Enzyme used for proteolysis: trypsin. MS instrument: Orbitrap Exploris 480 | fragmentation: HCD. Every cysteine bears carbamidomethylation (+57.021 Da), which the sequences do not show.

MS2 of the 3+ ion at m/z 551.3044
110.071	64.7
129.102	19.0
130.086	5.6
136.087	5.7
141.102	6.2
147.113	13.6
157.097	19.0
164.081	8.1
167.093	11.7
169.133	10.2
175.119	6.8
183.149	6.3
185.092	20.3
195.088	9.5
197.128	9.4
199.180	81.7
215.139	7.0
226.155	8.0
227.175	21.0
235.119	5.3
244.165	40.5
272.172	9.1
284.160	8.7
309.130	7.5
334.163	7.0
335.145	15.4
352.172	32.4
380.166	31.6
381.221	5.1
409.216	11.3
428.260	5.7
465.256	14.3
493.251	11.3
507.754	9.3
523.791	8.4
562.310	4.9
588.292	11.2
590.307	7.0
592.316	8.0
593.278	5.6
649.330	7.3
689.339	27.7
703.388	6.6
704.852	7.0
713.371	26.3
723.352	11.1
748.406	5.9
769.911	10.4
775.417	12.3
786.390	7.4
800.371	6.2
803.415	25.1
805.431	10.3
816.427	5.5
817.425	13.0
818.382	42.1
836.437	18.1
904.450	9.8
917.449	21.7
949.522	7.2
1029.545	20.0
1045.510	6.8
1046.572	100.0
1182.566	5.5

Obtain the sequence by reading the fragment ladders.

Precursor record: m/z 551.3044 | charge 3+ | neutral mass 1650.891 Da.

Series: y; read from: C-terminus; start: water plus a proton (19.018):
y1 147.113: +128.095 = K
y2 244.165: +97.052 = P
y3 381.221: +137.056 = H
y? 723.352: +342.131 = a stretch that the mass alone does not identify
y? 836.437: +113.085 = L/I
y? 949.522: +113.085 = L/I
y? 1046.572: +97.050 = P
Step from the final y ion to the whole peptide (MH+): 605.33 = a stretch that the mass alone does not identify

We read the b series from the N-terminus, starting from a proton (1.007):
b2 227.175: +226.168 = tentatively L/I + L/I
b? 703.388: +476.213 = a stretch that the mass alone does not identify

Across the two ladders, b 227.175 to the complement of y 1046.572: 379.16 = a stretch that the mass alone does not identify

Together the steps give <226.168><379.16>PLL<342.131>HPK, with each open stretch written as its mass. L stands for leucine or isoleucine, which have the same mass.

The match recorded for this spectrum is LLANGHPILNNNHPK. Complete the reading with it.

226.168: LL, 226.168 by calculation
379.16: ANGH, 379.160 by calculation
342.131: NNN, 342.129 by calculation
Whole peptide: calculated 1650.895 Da, measured 1650.891.

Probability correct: 99%
Peak identities: 1046.572 is y9; 199.180 is a2; 110.071 is imm. H; 244.165 is y2; 380.166 is internal ANGH; 713.371 is y13(2+); 227.175 is b2; 1029.545 is y9-17; 129.102 is y1-18; 836.437 is y7; 147.113 is y1; 167.093 is internal GH-28; 723.352 is y6; 769.911 is y14(2+); 195.088 is internal GH; 523.791 is y9(2+); 592.316 is y10(2+); 226.155 is y2-18; 309.130 is internal NGH; 949.522 is y8; 704.852 is y13-17(2+); 703.388 is b7; 130.086 is y1-17; 235.119 is internal HP; 381.221 is y3